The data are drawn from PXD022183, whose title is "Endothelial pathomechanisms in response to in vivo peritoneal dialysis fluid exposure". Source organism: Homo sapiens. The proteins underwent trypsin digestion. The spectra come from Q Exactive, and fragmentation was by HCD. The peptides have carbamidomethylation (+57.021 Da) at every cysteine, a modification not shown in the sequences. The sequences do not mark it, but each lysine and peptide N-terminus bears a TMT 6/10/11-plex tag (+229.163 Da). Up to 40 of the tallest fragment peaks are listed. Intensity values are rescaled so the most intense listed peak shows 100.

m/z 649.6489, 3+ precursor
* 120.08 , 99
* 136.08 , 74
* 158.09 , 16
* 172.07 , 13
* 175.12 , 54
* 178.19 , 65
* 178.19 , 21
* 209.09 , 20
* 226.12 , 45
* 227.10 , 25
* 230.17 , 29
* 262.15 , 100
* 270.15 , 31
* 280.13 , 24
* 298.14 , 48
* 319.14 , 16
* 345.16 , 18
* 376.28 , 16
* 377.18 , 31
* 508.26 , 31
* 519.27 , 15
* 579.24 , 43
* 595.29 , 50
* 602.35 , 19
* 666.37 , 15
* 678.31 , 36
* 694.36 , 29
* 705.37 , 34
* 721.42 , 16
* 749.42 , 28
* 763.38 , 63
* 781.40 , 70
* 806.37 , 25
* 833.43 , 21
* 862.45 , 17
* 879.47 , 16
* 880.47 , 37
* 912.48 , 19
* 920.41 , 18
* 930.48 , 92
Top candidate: YDSVSVFNGAVSDDSR
Probability: 0.99
Modifications: only the fixed ones
Chemical formula: C80[13C]4H128N21[15N]O31
Precursor mass error: +1.5 ppm
Organism: Homo sapiens
Precursor neutral mass: 1945.925 Da
Residues whose order the peaks leave open: Y1-D2, G9-A10, S12-D13
Assigned peaks: imm(F) at 120.08; imm(Y) at 136.08; y1-NH3 at 158.09; internal-NG at 172.07; y1 at 175.12; tag ion at 230.17; y2 at 262.15; internal-FNG at 319.14; y3 at 377.18; b2 at 508.26; y5 at 579.24; b3 at 595.29; a4 at 666.37; y6 at 678.31; b4 at 694.36; b5-H2O at 763.38; b5 at 781.40; y8 at 806.37; b6-H2O at 862.45; b6 at 880.47; y9 at 920.41